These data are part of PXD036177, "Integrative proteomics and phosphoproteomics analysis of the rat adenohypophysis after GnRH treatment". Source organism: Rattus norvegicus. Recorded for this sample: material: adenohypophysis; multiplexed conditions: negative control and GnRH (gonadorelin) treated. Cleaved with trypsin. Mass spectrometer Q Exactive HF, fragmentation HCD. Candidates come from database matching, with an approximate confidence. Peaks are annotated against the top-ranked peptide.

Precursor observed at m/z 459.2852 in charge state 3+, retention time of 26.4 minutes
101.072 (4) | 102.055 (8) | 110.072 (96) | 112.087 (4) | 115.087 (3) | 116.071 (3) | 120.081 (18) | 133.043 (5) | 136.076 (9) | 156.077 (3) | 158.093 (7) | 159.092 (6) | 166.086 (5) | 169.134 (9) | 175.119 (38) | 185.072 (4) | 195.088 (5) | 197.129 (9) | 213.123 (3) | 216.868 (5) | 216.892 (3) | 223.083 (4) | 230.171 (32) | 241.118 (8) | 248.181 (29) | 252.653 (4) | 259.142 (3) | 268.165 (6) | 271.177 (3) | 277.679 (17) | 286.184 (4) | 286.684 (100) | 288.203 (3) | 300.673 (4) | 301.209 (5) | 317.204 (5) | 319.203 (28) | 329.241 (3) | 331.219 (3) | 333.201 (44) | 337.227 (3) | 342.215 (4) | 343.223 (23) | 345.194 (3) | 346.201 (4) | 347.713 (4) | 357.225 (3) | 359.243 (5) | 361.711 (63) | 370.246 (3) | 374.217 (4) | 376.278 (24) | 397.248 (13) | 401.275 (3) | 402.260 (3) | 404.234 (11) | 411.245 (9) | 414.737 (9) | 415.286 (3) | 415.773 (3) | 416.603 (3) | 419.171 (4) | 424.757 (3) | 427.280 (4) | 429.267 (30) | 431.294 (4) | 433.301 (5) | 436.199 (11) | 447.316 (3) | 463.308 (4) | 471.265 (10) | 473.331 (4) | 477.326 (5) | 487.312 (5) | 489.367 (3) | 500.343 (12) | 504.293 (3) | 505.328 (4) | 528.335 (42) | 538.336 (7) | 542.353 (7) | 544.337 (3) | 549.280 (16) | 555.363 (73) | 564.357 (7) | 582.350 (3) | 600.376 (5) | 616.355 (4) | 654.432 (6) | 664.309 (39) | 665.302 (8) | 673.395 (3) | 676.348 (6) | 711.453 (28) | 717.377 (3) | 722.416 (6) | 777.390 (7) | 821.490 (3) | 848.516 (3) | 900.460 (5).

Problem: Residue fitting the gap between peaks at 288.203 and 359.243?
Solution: Here the gap is 71.040, a match for alanine (A) with its residue mass of 71.037.

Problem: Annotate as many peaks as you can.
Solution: y1 = 175.119 | y2 = 288.203 | y3 = 359.243 | y5 = 555.363 | y6 = 654.432 | y7 = 711.453 | y8 = 848.516 | y8^2 = 424.757 | b1 = 301.209 | b2 = 429.267 | b3 = 528.335 | b4^2 = 333.201 | b5 = 722.416 | b5^2 = 361.711 | b6 = 821.490 | b6^2 = 411.245 | y1-NH3 = 158.093 | y2-NH3 = 271.177 | y3-NH3 = 342.215 | y5-NH3 = 538.336 | y6-NH3^2 = 319.203 | y7-NH3^2 = 347.713 | a2 = 401.275 | a3 = 500.343 | internal VP-CO = 169.134 | internal HG = 195.088 | internal VP = 197.129 | internal PVA = 268.165 | immonium Q = 101.072 | immonium H = 110.072 | immonium R-NH3 = 112.087 | tag ion = 230.171

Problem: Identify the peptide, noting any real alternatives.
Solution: (+229.16)-AQVHGVPVALR (99%)

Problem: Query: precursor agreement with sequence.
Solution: Error +2.8 ppm vs. calculated m/z 459.2839.

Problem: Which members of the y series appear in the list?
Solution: y1, y2, y3, y5, y6, y7 and y8.

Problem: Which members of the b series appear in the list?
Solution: b1, b2, b3, b4, b5 and b6.

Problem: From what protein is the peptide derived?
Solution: AP-5 complex subunit beta-1 (Ap5b1, D3ZVB0), residues 846 to 856 (not unique: other genes encoding it, 1).